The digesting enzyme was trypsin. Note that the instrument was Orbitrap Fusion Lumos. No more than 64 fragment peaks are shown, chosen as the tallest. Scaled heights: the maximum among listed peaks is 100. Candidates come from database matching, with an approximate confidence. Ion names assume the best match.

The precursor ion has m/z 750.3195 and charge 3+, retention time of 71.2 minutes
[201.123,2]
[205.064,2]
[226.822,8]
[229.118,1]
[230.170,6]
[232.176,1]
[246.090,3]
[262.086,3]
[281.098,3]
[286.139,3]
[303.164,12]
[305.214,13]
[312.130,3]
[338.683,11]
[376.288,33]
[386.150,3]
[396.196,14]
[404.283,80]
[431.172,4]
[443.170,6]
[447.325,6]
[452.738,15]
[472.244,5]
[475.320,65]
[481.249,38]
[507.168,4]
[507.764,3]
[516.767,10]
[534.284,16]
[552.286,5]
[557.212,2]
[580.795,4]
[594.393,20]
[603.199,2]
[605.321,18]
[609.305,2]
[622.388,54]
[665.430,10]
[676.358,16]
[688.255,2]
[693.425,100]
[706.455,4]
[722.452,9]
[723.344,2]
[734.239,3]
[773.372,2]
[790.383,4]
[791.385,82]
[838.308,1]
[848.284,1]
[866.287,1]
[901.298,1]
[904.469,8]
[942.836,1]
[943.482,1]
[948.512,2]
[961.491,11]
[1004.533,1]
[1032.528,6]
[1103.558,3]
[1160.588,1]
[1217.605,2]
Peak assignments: 281.098 y_2, 901.298 y_10, 534.284 b_2, 605.321 b_3, 676.358 b_4, 791.385 b_5, 904.469 b_6, 961.491 b_7, 1032.528 b_8, 1103.558 b_9, 1160.588 b_10, 1217.605 b_11, 773.372 b_5-H2O, 943.482 b_7-H2O, 1004.533 a_8, 246.090 internal GGM, 262.086 internal GGM(ox), 286.139 internal DLG, 305.214 intact tag
Leading candidate: (tmtpro)-NDAADLGAAGGMGGM(ox)GGMGGMM
Conf.: 40%
Lower-ranked matches: (tmtpro)-NDAADLGAAGGMGGMGGM(ox)GGMM [40%]; (tmtpro)-NDAADLGAAGGM(ox)GGMGGMGGMM [10%]; (tmtpro)-NDAADLGAAGGMGGMGGMGGM(ox)M [5%]
The doubt is over which residue is modified.